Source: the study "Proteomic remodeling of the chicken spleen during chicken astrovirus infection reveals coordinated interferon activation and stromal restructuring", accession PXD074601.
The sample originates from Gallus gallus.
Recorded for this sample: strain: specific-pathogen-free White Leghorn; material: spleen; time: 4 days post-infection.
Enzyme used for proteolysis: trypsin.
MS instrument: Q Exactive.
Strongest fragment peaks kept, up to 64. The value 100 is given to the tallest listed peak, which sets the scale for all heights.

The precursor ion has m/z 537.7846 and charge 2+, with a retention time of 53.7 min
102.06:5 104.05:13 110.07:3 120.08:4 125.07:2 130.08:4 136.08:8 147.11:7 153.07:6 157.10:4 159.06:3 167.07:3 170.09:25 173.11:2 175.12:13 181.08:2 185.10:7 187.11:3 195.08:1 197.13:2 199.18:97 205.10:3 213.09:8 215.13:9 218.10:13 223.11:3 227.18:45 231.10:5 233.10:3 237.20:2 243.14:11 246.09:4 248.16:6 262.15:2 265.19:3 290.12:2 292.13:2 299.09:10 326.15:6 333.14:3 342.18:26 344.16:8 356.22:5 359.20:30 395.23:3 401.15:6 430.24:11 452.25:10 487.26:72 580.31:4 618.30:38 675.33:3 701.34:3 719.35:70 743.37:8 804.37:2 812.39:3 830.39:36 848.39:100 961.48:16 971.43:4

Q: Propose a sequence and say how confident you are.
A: LLETMGAPSR [confident, 99%]

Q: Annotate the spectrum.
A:
102.06,immonium E
104.05,immonium M
175.12,y1
199.18,a2
205.10,int(TM-CO)
213.09,int(ET-H2O)
227.18,b2
231.10,int(ET)
233.10,int(TM)
243.14,int(LE)
262.15,y2
290.12,int(TMG)
342.18,y3-NH3
356.22,b3
359.20,y3
430.24,y4
487.26,y5
618.30,y6
701.34,y7-H2O
719.35,y7
848.39,y8
961.48,y9
Probably mixed in: NMSYQGFTK, charge 2, m/z 538.25; its peaks: b2 246.09, y2 248.16, y3 395.23, y4 452.25, y5 580.31, y6 743.37